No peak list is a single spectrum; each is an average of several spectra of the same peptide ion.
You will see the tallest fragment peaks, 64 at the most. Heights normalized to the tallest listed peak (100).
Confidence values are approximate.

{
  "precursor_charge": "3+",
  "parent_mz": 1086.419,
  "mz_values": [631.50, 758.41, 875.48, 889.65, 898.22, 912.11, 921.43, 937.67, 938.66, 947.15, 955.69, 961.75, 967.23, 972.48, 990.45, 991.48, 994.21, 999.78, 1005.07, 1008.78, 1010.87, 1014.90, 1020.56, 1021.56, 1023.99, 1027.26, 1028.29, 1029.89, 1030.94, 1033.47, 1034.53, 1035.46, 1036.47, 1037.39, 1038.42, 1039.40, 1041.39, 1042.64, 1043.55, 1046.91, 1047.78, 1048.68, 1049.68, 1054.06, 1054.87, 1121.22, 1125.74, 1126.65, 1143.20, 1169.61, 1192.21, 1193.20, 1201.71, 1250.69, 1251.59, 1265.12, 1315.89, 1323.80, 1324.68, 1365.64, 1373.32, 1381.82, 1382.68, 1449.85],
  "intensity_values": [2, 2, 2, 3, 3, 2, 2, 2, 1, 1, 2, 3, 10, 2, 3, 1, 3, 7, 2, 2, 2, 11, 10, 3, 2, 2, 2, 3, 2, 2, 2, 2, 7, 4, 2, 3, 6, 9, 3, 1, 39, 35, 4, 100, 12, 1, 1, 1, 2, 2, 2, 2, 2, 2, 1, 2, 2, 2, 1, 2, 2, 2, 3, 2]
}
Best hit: TC[Carbamidomethyl]HNNMYNSKDNNS[Phospho]DNYDDEDELNKK
Confidence: 0.55
Lower-ranked matches: TC[Carbamidomethyl]HNNMYNS[Phospho]KDNNSDNYDDEDELNKK (0.40)
The fragments leave the site open.
Peak annotations for the first candidate:
898.22,y15-H3PO4++
990.45,y8
991.48,y8 13C
1054.06,precursor-H3PO4+++
1382.68,y11
1449.85,y24-H3PO4++

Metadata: This sample is of Plasmodium falciparum origin. Peptide fragmentation: CID. Fragments were measured at unit resolution, so match them within 0.5 m/z.